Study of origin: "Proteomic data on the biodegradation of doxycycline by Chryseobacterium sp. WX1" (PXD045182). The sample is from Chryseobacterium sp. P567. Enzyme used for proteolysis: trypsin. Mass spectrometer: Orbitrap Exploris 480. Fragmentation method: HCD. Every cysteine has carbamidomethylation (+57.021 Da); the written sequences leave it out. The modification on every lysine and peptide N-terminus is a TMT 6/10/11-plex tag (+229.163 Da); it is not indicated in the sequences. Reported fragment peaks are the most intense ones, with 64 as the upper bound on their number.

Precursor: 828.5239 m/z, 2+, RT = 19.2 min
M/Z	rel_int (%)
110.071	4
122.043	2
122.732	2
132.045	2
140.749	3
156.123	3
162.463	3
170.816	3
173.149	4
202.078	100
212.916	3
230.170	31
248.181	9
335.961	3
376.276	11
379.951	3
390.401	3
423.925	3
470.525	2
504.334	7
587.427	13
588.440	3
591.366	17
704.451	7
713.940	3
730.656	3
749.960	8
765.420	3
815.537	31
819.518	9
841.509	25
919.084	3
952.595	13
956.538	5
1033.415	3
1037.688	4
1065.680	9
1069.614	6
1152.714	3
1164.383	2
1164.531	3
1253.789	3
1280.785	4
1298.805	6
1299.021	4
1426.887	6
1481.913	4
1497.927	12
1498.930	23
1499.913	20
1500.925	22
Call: KLDHISQK
Confidence in the match: 99%
Modifications: only the fixed ones
Precursor mass error: -0.4 ppm
Intensity explained: 42%
Bond coverage: 7 of 7
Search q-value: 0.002
Measured neutral mass: 1655.033 Da
Stretches of unproven order: none
Marked peaks:
- imm. H, 110.071
- intact tag, 230.170
- y1, 376.276
- y2, 504.334
- b1, 587.427
- y3, 591.366
- y4, 704.451
- b3, 815.537
- precursor-H2O^2+, 819.518
- y5, 841.509
- b4, 952.595
- y6, 956.538
- a5, 1037.688
- b5, 1065.680
- y7, 1069.614
- b6, 1152.714
- b7, 1280.785